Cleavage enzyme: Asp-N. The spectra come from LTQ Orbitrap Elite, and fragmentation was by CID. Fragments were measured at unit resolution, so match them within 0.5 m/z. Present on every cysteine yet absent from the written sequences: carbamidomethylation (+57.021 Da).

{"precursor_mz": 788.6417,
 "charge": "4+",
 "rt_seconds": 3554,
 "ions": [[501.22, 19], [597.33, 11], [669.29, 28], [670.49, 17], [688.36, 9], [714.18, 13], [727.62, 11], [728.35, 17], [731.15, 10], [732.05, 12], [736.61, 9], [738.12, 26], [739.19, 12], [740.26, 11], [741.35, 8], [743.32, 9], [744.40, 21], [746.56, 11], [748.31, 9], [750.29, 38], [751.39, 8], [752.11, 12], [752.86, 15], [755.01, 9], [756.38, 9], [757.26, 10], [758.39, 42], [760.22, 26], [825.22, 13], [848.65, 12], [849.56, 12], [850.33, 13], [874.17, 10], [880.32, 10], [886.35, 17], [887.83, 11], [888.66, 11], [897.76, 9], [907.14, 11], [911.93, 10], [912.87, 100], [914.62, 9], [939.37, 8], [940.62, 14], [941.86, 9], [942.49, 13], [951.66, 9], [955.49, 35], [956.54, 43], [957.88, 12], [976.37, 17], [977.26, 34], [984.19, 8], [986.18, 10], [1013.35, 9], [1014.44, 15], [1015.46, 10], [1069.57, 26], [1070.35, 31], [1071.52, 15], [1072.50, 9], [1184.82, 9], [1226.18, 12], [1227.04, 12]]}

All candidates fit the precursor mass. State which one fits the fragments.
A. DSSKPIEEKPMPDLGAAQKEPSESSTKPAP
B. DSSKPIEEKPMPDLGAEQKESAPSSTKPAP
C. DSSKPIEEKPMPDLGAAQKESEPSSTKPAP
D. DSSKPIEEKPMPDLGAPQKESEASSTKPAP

B, namely DSSKPIEEKPMPDLGAEQKESAPSSTKPAP. Matched b and y ions stand at 17 for A, 20 for B, 18 for C and 17 for D.

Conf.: firm, 99%
Peak labels:
| m/z | ion |
|---|---|
| 912.87 | b17²⁺ |
| 955.49 | y19²⁺ |
| 977.26 | b18²⁺ |
| 669.29 | y7-H2O |
| 1069.57 | y21²⁺ |
| 886.35 | b8 |
| 1014.44 | b9 |
| 942.49 | y10 |
| 848.65 | b16²⁺ |
| 907.14 | y18²⁺ |
| 1015.46 | b9 13C |
| 757.26 | b7 |
| 1184.82 | b22²⁺ |